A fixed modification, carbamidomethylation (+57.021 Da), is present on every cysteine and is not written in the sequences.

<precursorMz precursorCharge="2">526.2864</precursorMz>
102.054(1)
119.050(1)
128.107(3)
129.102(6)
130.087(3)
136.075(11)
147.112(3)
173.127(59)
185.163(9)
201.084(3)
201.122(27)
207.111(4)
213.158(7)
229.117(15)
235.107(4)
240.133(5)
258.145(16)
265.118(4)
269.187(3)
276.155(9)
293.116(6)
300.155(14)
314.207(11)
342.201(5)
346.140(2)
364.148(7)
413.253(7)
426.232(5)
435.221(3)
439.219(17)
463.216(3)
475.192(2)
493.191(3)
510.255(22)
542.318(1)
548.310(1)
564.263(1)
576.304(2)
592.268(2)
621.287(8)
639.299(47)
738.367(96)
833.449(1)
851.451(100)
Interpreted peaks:
147.112 → y1 +K
276.155 → y2 +E
439.219 → y3 +Y
510.255 → y4 +A
639.299 → y5 +E
738.367 → y6 +V
851.451 → y7 +I
426.232 → y7^2
201.122 → b2 +SL
314.207 → b3 +I
542.318 → b5 +VE
129.102 → y1-H2O
130.087 → y1-NH3
258.145 → y2-H2O
621.287 → y5-H2O
173.127 → a2
185.163 → int IV-CO
207.111 → int AY-CO
213.158 → int IV
229.117 → int VE
235.107 → int AY
265.118 → int YE-CO
293.116 → int YE
300.155 → int VEA
342.201 → int IVE
346.140 → int EAY-H2O
364.148 → int EAY
463.216 → int VEAY
493.191 → int EAYE
102.054 → imm. E
136.075 → imm. Y
Possible identities:
1. SLIVEAYEK (confidence 0.99)
Modified residues: none
Elemental formula: C48H78N10O16
Calculated monoisotopic mass: 1050.5597 Da
Mass error: -1.4 ppm
Explained intensity: 94%
Backbone bonds with an ion: 7 of 8
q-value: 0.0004
Measured neutral mass: 1050.558 Da
Residues whose order the peaks leave open: S1-L2

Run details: The specimen is from Arabidopsis thaliana. Sample conditions: material: seedlings, GFP immunoprecipitate; extract: anti-GFP co-immunoprecipitation. For digestion, trypsin was used. MS/MS acquired on TripleTOF 5600.